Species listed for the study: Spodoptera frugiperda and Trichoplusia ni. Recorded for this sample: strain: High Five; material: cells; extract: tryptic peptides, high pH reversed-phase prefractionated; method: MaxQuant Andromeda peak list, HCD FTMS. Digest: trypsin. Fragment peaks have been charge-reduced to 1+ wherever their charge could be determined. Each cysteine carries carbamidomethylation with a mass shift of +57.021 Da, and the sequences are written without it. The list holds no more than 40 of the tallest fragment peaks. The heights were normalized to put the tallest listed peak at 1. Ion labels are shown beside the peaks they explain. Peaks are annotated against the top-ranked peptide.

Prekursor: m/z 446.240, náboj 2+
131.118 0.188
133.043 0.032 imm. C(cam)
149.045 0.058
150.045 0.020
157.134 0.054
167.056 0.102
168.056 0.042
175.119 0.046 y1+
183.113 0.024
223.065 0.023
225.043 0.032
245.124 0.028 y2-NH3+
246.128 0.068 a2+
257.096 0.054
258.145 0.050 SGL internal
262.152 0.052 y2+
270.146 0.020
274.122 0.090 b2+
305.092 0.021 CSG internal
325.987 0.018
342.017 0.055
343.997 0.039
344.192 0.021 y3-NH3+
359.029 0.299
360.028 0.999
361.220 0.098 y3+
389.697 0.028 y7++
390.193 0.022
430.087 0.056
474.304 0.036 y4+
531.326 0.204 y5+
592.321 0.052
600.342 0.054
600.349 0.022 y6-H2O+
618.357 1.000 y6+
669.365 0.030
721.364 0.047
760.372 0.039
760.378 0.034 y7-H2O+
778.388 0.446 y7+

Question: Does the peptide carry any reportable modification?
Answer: Modifications to report: none.

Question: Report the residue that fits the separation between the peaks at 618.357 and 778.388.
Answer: That is a gap of 160.031, so it matches cysteine (C) with carbamidomethylation (residue mass 160.031).

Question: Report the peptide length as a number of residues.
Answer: It has 8 residues.

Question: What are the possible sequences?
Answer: LCSGLVSR 99%

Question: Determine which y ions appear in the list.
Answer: y1, y2, y3, y4, y5, y6 and y7.